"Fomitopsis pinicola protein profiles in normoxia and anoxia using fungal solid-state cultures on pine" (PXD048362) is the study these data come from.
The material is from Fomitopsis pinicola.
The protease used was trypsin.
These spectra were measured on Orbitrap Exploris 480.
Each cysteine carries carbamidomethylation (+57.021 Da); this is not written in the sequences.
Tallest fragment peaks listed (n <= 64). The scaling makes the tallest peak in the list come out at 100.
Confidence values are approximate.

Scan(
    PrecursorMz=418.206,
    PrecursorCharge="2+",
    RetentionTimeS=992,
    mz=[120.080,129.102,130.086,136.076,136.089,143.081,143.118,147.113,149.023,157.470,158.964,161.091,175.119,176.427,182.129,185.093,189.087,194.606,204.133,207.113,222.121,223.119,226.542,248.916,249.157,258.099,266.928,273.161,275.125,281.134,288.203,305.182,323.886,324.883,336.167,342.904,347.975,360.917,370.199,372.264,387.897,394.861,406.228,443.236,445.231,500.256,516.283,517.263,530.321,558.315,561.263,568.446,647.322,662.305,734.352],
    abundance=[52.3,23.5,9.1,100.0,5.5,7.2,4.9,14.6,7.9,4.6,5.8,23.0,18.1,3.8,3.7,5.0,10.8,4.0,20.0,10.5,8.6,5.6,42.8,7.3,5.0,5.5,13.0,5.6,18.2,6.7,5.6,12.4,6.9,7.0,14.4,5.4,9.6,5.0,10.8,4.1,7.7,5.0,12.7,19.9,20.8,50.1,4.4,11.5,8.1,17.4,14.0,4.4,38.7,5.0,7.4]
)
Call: TSFGPNGR (0.99)
Formula: C35H54N12O12; Calculated mass: 834.3984 Da; Explained intensity: 30%; Bonds covered: 5 of 7; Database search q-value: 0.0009; Measured neutral mass: 834.397 Da
Ion assignments: 175.119 is y1 +R | 443.236 is y4 +PNG | 222.121 is y4 2+ | 500.256 is y5 +G | 647.322 is y6 +F | 734.352 is y7 +S | 189.087 is b2 +TS | 161.091 is a2 | 120.080 is imm. F
Probably mixed in: HHLGLYQTTGK, charge 3, m/z 418.89; its peaks: 147.113 is y1 | 204.133 is y2 | 275.125 is b2 | 305.182 is y3 | 406.228 is y4 | 445.231 is b4 | 558.315 is b5